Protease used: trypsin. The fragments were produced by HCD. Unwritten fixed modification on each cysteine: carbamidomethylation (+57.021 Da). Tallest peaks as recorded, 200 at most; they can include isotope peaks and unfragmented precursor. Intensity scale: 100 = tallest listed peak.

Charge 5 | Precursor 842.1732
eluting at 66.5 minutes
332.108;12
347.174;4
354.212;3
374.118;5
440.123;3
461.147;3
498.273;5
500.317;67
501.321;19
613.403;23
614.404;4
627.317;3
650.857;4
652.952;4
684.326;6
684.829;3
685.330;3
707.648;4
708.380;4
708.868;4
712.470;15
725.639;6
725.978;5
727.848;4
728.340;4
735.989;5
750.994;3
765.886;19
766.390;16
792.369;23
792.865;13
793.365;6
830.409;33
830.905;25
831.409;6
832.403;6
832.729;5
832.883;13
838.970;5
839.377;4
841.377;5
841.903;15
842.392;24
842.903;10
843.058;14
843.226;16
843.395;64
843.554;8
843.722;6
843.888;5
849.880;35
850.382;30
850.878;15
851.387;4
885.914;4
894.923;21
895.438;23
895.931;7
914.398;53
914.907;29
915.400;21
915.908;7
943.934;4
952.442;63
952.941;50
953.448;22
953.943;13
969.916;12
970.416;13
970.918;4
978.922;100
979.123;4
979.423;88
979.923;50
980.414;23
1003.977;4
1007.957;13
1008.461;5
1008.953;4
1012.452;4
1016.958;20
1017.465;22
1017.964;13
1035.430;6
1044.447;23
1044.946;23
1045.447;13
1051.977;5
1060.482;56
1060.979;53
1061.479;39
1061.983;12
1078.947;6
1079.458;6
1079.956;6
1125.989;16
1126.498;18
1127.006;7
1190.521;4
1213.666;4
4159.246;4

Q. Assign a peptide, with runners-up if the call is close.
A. KM(ox)APPPKEVEEDSEDEEMSEDEEDDSSGEEVVIPQKK
Est. probability: 0.99

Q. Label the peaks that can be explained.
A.
mz,ion
500.317,y4
613.403,y5 +I
712.470,y6 +V
1213.666,y11
650.857,y12++ +S
708.380,y13++ +D
765.886,y14++ +D
830.409,y15++ +E
894.923,y16++ +E
952.442,y17++ +D
1016.958,y18++ +E
1060.482,y19++ +S
1125.989,y20++ +M
750.994,y20+++
1190.521,y21++ +E
347.174,b3 +KM(ox)A
684.326,b12++
727.848,b13++ +S
792.369,b14++ +E
849.880,b15++ +D
914.398,b16++ +E
978.922,b17++ +E
652.952,b17+++
1044.447,b18++ +M
725.639,b19+++ +S
885.914,y16-H2O++
943.934,y17-NH3++
1007.957,y18-H2O++
1051.977,y19-NH3++
969.916,b17-H2O++
1035.430,b18-H2O++
1078.947,b19-H2O++
332.108,int. EDS
354.212,int. PQK
374.118,int. EED
501.321,y4 isotope
614.404,y5 isotope
684.829,b12++ isotope
685.330,b12++ 2nd isotope
725.978,b19+++ isotope
766.390,y14++ isotope
792.865,b14++ isotope
793.365,b14++ 2nd isotope
830.905,y15++ isotope
831.409,y15++ 2nd isotope
850.382,b15++ isotope
850.878,b15++ 2nd isotope
851.387,b15++ 3rd isotope
914.907,b16++ isotope
952.941,y17++ isotope
953.448,y17++ 2nd isotope
953.943,y17++ 3rd isotope
970.416,b17-H2O++ isotope
970.918,b17-H2O++ 2nd isotope
979.423,b17++ isotope
979.923,b17++ 2nd isotope
1008.461,y18-H2O++ isotope
1017.465,y18++ isotope
1017.964,y18++ 2nd isotope
1044.946,b18++ isotope
1045.447,b18++ 2nd isotope
1060.979,y19++ isotope
1061.479,y19++ 2nd isotope
1061.983,y19++ 3rd isotope
1079.458,b19-H2O++ isotope
1079.956,b19-H2O++ 2nd isotope
1126.498,y20++ isotope
1127.006,y20++ 2nd isotope

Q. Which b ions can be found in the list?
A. b3, b12, b13, b14, b15, b16, b17, b18 and b19.

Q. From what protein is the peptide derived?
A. Nucleolin (NCL, P19338), residues 16 to 52.

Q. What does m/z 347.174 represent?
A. The ion b3 gives the peak at m/z 347.174; it corresponds to the first 3 residues (KMA), charge 1+.